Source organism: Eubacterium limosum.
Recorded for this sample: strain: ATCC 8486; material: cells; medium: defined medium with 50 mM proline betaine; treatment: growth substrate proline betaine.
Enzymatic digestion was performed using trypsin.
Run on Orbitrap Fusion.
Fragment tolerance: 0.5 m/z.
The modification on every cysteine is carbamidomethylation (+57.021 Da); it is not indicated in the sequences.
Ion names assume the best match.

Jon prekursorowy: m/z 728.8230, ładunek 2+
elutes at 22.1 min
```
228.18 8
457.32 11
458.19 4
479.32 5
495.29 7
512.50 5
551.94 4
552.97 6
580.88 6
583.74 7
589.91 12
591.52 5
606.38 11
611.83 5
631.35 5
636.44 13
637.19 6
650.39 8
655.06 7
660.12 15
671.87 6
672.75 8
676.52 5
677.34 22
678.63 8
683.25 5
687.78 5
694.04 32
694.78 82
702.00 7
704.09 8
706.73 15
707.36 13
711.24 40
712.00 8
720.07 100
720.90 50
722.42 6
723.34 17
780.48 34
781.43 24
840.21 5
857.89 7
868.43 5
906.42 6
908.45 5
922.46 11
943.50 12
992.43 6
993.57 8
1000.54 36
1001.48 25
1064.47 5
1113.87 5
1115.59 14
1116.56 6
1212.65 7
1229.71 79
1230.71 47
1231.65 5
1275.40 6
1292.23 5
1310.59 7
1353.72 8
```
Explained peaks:
  636.44 y5
  723.34 y6
  780.48 y7
  943.50 y8
  1000.54 y9
  1115.59 y10
  1229.71 y11
  671.87 y12++
  228.18 b2
  457.32 b4
  677.34 b6
  922.46 b9
  1310.59 b12
  1212.65 y11-NH3
  606.38 y11-H2O++
  1064.47 b10-H2O
  720.07 precursor-H2O++
  458.19 b4 isotope
  1001.48 y9 isotope
  1116.56 y10 isotope
  1230.71 y11 isotope
Best match: NINDGYGSTCLDK [firm]
Modifications: only the fixed ones; Elemental formula: C59H93N17O24S; Monoisotopic mass: 1455.6300 Da; Error: +1.0 ppm; Source protein: Phosphoglucosamine mutase (glmM, A0AAC9QWW3); Organism: Eubacterium limosum; Observed mass: 1455.631 Da